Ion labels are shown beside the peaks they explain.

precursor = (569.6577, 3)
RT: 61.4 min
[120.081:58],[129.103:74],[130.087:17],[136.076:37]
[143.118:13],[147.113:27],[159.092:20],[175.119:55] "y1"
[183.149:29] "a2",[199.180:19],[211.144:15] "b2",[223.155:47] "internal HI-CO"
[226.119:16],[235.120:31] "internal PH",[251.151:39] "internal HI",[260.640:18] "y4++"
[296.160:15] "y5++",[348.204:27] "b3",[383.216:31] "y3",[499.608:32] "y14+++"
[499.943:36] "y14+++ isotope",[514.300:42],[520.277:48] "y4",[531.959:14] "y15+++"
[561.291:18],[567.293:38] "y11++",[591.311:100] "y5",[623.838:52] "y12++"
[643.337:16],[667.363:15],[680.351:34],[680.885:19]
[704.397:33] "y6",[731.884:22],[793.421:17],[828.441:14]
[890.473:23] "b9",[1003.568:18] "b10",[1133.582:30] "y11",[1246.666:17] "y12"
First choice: LPHIIGGSDLIAHHAR
Estimated probability: 0.99
PTMs: none | Precursor mass error: +8.0 ppm | Neutral mass: 1705.951 Da

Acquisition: The sample comes from Homo sapiens. Cleavage enzyme: trypsin. The peptide ions were fragmented by HCD; the mass spectrometer was Q Exactive HF.